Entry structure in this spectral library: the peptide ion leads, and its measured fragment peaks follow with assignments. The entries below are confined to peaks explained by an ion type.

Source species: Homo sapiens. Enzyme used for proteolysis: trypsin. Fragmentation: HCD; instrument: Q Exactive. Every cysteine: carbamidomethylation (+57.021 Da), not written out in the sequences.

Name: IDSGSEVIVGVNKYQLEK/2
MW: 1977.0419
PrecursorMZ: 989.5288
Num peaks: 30
129.102 11 y1-H2O
130.086 9 y1-NH3
147.113 16 y1
229.118 11 b2
258.145 15 y2-H2O
276.155 16 y2
316.150 10 b3
361.134 8 internal SGSE
373.171 8 b4
389.238 13 y3
442.192 13 b5-H2O
460.203 20 b5
517.298 12 y4
571.235 14 b6-H2O
589.245 23 b6
660.317 10 a7
670.302 22 b7-H2O
680.359 18 y5
688.313 45 b7
783.385 7 b8-H2O
801.397 15 b8
803.438 12 y14 2+
808.456 10 y6
875.472 14 y16 2+
922.499 26 y7
1021.566 13 y8
1078.586 100 y9
1177.655 80 y10
1290.740 61 y11
1389.808 24 y12
Reliability: almost certain

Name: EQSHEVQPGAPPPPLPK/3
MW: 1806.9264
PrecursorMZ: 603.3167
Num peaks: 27
101.071 12 immonium Q
102.055 7 a1
110.071 21 immonium H
129.102 29 y1-H2O
130.086 7 y1-NH3
147.113 14 y1
226.118 17 internal PGA
244.165 15 y2
308.196 7 internal PPL
324.707 17 y6 2+
373.233 55 y7 2+
419.687 9 b7 2+
468.213 7 b8 2+
496.724 8 b9 2+
502.302 14 internal PPPPL
551.354 43 y5
593.230 16 b5-H2O
611.241 15 b5
648.406 48 y6
692.298 19 b6-H2O
710.310 23 b6
745.458 100 y7
820.356 19 b7-H2O
838.366 39 b7
873.518 8 y9
970.575 13 y10
1063.477 11 b10
Reliability: almost certain

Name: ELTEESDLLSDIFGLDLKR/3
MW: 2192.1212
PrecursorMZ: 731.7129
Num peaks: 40
102.055 30 a1
120.081 9 immonium F
175.119 17 y1
201.123 9 internal LS
203.102 18 internal TE-CO
213.087 12 internal TE-H2O
215.139 90 a2
225.123 29 b2-H2O
229.118 10 internal DL
231.097 33 internal TE
241.081 8 internal EE-H2O
243.134 34 b2
259.092 14 internal EE
316.150 24 internal SDL
326.170 27 b3-H2O
332.108 10 internal ESD
360.139 11 internal TEE
416.297 17 y3
424.752 10 y7 2+
429.233 9 internal SDLL
445.191 7 internal ESDL
531.323 17 y4
582.324 16 y10 2+
638.865 18 y11 2+
644.407 10 y5
695.407 12 y12 2+
701.428 61 y6
752.920 9 y13 2+
796.434 25 y14 2+
848.496 88 y7
851.951 10 y15-H2O 2+
860.957 21 y15 2+
899.396 7 b8-H2O
916.472 7 y16-H2O 2+
925.478 9 y16 2+
961.580 31 y8
976.001 18 y17 2+
1076.607 32 y9
1163.639 100 y10
1276.723 36 y11
Reliability: almost certain

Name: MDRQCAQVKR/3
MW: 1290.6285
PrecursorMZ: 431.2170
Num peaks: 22
101.071 17 immonium Q
104.053 72 immonium M
133.043 11 immonium C(cam)
175.119 72 y1
303.213 38 y2
346.136 16 b5 2+
349.193 10 y8 3+
402.281 63 y3
403.174 14 b3
425.539 17 precursor-NH3 3+
513.312 29 y4-NH3
514.773 19 y8-NH3 2+
523.287 31 y8 2+
530.339 61 y4
531.232 17 b4
572.285 51 y9-NH3 2+
580.799 100 y9 2+
601.376 28 y5
691.261 22 b5
734.308 16 a6
762.300 26 b6
890.362 13 b7
Reliability: almost certain